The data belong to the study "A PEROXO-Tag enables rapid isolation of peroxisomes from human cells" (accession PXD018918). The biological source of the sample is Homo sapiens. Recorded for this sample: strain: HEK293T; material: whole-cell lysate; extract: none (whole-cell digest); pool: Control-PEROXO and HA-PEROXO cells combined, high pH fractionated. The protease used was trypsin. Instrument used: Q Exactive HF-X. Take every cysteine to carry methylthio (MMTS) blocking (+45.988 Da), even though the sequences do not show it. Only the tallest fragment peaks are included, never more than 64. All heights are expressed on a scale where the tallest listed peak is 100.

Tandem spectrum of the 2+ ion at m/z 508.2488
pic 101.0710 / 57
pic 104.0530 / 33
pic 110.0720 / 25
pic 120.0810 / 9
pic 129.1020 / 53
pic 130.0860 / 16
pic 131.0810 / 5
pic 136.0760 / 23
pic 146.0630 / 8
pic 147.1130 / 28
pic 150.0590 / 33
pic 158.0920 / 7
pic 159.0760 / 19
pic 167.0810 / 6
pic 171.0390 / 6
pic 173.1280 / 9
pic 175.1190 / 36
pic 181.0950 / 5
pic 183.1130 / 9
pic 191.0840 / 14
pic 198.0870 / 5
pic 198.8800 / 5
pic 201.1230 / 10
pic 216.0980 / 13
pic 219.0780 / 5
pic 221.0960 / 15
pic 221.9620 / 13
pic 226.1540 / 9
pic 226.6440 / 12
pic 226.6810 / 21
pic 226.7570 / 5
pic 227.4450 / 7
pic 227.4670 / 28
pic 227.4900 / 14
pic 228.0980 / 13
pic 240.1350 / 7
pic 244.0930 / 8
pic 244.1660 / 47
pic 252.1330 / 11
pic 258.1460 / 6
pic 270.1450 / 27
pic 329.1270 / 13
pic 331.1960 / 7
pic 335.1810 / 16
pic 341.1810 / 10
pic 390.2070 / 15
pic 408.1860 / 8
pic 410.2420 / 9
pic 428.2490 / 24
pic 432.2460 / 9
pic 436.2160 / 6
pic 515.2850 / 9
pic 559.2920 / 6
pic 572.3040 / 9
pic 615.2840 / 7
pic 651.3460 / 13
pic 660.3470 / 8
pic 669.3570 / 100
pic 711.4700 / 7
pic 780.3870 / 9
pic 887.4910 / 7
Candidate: MSQPGSPSPK (0.99)
Mods: none
Formula: C42H70N12O15S
Calculated mass: 1014.4804 Da
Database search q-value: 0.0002
Protein's organism: Homo sapiens
Residues the ladder does not order: M1-S2
What each peak is:
m/z 101.0710: imm Q
m/z 104.0530: imm M
m/z 129.1020: y1-H2O
m/z 130.0860: y1-NH3
m/z 147.1130: y1
m/z 191.0840: a2
m/z 219.0780: b2
m/z 226.1540: y2-H2O
m/z 244.1660: y2
m/z 258.1460: y5²⁺
m/z 329.1270: b3-H2O
m/z 331.1960: y3
m/z 335.1810: y7²⁺
m/z 390.2070: y8-H2O²⁺
m/z 410.2420: y4-H2O
m/z 428.2490: y4
m/z 515.2850: y5
m/z 572.3040: y6
m/z 651.3460: y7-H2O
m/z 669.3570: y7
m/z 780.3870: y8-NH3